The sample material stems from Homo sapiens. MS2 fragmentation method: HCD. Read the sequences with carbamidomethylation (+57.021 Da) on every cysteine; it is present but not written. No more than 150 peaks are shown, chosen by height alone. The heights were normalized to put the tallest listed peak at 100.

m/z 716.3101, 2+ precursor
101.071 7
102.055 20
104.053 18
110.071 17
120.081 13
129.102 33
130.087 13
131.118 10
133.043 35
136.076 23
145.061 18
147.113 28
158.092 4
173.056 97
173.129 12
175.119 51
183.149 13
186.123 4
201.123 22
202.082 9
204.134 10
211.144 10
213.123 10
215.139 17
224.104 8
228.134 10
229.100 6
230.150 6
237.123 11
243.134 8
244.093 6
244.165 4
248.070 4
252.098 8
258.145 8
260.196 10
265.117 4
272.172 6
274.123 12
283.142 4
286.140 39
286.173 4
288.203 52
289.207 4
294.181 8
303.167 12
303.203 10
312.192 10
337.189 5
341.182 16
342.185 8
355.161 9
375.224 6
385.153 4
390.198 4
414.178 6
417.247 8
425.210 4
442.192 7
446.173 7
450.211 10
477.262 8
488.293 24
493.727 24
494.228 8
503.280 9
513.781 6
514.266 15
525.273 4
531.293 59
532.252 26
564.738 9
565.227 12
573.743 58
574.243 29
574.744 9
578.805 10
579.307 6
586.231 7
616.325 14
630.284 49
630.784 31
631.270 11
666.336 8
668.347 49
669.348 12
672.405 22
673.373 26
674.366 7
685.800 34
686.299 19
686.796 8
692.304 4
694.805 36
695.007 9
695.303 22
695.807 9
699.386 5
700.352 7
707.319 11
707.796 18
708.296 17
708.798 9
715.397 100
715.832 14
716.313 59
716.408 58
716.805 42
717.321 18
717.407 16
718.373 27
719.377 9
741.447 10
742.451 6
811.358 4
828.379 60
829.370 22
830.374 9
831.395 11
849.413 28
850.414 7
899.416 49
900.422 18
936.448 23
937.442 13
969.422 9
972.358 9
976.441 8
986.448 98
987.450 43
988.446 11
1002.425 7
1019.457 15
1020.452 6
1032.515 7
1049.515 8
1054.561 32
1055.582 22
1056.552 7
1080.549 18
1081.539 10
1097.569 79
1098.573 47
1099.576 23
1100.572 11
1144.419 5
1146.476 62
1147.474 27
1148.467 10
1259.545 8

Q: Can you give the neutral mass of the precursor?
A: A neutral mass of 1430.606 Da follows from (m/z − 1.00728) × 2.

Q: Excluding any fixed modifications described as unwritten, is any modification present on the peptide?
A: Yes. On the peptide: carbamylation on the N-terminus.

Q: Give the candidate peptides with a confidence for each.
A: [Carbamyl]-ELCSACHNERL, 0.99

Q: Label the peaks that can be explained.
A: [(102.055, "imm(E)"), (110.071, "imm(H)"), (133.043, "imm(C(cam))"), (145.061, "a1"), (173.056, "b1"), (244.093, "internal NE"), (248.070, "internal CS"), (258.145, "a2"), (274.123, "internal LC"), (286.140, "b2"), (288.203, "y2"), (289.207, "y2 isotope"), (417.247, "y3"), (446.173, "b3"), (450.211, "y7(2+)"), (493.727, "y8(2+)"), (494.228, "y8(2+) isotope"), (514.266, "y4-NH3"), (531.293, "y4"), (564.738, "y9-H2O(2+)"), (565.227, "y9-NH3(2+)"), (573.743, "y9(2+)"), (574.243, "y9(2+) isotope"), (574.744, "y9(2+) 2nd isotope"), (586.231, "b5-H2O"), (630.284, "y10(2+)"), (630.784, "y10(2+) isotope"), (668.347, "y5"), (669.348, "y5 isotope"), (707.796, "precursor-NH3(2+)"), (708.296, "precursor-NH3(2+) isotope"), (708.798, "precursor-NH3(2+) 2nd isotope"), (716.313, "precursor(2+)"), (811.358, "y6-NH3"), (828.379, "y6"), (899.416, "y7"), (900.422, "y7 isotope"), (969.422, "y8-NH3"), (986.448, "y8"), (987.450, "y8 isotope"), (988.446, "y8 2nd isotope"), (1144.419, "b9"), (1146.476, "y9"), (1147.474, "y9 isotope")]